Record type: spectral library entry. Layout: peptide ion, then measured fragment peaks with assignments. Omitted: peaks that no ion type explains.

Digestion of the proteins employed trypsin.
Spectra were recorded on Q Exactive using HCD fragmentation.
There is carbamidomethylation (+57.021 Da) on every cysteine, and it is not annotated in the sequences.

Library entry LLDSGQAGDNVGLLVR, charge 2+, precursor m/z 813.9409
175.119 ... 12 y1+, 199.180 ... 32 a2+, 203.066 ... 10 internal DS, 227.175 ... 17 b2+,
273.119 ... 7 internal SGQ, 274.187 ... 10 y2+, 316.150 ... 4 internal LDS, 342.202 ... 12 b3+,
373.168 ... 4 internal LDSG, 387.270 ... 19 y3+, 388.146 ... 6 internal DSGQ, 429.236 ... 5 b4+,
500.354 ... 4 y4+, 557.376 ... 35 y5+, 596.298 ... 4 b6-H2O+, 656.445 ... 8 y6+,
770.487 ... 31 y7+, 804.935 ... 9 precursor-H2O++, 885.516 ... 14 y8+, 942.536 ... 100 y9+,
1013.573 ... 98 y10+, 1124.610 ... 7 y11-NH3+, 1141.631 ... 14 y11+, 1181.637 ... 5 y12-NH3+,
1198.656 ... 33 y12+, 1285.687 ... 29 y13+, 1382.701 ... 4 y14-H2O+, 1383.694 ... 5 y14-NH3+,
1400.711 ... 36 y14+
Match confidence: 99%